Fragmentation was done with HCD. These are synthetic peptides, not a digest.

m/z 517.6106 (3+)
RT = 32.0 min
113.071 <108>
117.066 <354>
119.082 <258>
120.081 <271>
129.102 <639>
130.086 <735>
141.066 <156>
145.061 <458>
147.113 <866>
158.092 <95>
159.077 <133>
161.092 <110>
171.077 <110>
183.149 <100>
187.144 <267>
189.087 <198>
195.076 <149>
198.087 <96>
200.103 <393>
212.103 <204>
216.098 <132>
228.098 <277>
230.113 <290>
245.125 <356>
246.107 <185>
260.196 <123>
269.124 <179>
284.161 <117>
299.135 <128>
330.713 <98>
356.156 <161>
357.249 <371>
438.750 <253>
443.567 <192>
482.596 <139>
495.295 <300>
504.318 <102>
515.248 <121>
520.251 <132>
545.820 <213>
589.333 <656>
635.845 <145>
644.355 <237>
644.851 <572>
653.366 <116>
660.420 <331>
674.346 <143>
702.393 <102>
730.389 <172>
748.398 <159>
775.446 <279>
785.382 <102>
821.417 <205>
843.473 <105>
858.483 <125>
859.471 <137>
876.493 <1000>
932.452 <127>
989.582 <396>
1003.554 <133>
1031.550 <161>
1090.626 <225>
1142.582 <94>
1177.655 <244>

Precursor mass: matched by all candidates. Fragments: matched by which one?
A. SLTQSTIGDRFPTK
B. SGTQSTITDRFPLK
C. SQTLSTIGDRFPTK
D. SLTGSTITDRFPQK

The peptide is SGTQSTITDRFPLK (B). How many b and y ions match? 1 for A, 18 for B, 2 for C and 1 for D.

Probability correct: 99%
Marked peaks: 117.066 -> a2 | 120.081 -> F immonium | 129.102 -> y1-H2O | 130.086 -> y1-NH3 | 141.066 -> internal-GT-H2O | 145.061 -> b2 | 147.113 -> y1 | 159.077 -> internal-GT | 161.092 -> internal-ST-CO | 171.077 -> internal-ST-H2O | 189.087 -> internal-ST | 198.087 -> internal-QS-H2O | 212.103 -> internal-TQ-H2O | 216.098 -> internal-QS | 228.098 -> b3-H2O | 230.113 -> internal-TQ | 246.107 -> b3 | 260.196 -> y2 | 330.713 -> y5++ | 356.156 -> b4-H2O | 357.249 -> y3 | 438.750 -> y7++ | 495.295 -> y8++ | 504.318 -> y4 | 515.248 -> b10-H2O++ | 520.251 -> internal-TDRF | 545.820 -> y9++ | 589.333 -> y10++ | 644.355 -> y11-H2O++ | 644.851 -> y11-NH3++ | 653.366 -> y11++ | 660.420 -> y5 | 775.446 -> y6 | 858.483 -> y7-H2O | 859.471 -> y7-NH3 | 876.493 -> y7 | 989.582 -> y8 | 1090.626 -> y9 | 1177.655 -> y10